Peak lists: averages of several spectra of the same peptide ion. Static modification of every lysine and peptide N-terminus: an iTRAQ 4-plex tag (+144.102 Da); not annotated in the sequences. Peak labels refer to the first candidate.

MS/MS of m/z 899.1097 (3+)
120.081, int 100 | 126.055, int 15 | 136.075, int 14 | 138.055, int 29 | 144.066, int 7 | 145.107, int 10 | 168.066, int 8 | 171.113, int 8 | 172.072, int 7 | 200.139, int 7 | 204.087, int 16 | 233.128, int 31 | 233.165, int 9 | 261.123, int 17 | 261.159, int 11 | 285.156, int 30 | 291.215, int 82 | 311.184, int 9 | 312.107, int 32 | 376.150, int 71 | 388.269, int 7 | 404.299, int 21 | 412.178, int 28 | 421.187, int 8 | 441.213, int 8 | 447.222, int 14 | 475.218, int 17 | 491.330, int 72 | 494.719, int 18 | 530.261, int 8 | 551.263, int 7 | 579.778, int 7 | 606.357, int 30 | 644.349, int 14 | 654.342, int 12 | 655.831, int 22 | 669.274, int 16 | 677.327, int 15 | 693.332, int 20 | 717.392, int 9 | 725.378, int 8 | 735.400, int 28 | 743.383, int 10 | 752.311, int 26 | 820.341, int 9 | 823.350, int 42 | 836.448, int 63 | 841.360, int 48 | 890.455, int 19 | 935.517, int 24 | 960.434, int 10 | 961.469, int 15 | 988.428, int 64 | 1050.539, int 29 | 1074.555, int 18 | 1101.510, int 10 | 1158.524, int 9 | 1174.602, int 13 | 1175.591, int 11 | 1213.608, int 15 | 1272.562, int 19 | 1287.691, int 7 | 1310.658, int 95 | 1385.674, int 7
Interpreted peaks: {"291.22": "y1", "404.30": "y2", "491.33": "y3", "606.36": "y4", "735.40": "y5", "836.45": "y6", "935.52": "y7", "1050.54": "y8", "1213.61": "y9", "1310.66": "y10", "655.83": "y10²⁺", "312.11": "b1", "669.27": "b4", "841.36": "b6", "988.43": "b7", "1101.51": "b8", "1158.52": "b9", "717.39": "y5-H2O", "311.18": "b2-H3PO4", "752.31": "b5-H2O", "743.38": "b6-H3PO4", "823.35": "b6-H2O", "890.46": "b7-H3PO4", "1174.60": "b10-H3PO4", "1287.69": "b11-H3PO4", "960.43": "a7", "171.11": "int LG", "172.07": "int GN", "233.13": "int PY-CO", "233.17": "int FL-CO", "261.12": "int PY", "261.16": "int FL", "285.16": "int LGN", "376.15": "int PYD", "475.22": "int PYDV", "530.26": "int PPYTA", "677.33": "int PPYTAF", "120.08": "imm. F", "136.08": "imm. Y", "145.11": "intact tag", "1175.59": "b10-H3PO4 13C"}
Putative peptide: S(ph)PPYTAFLGNLPYDVTEDSIK, probability 99%
Elemental formula: C115[13C]6H184N25[15N]2O40P
Calculated mass: 2694.3074 Da
Bonds covered: 16 of 20
Protein: Eukaryotic translation initiation factor 4B (Eif4b, Q8BGD9)
Location: 93-113
Residues the ladder does not order: P2-Y4, T5-A6, N10-L11

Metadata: The sample comes from Mus musculus. Fragmentation method: HCD.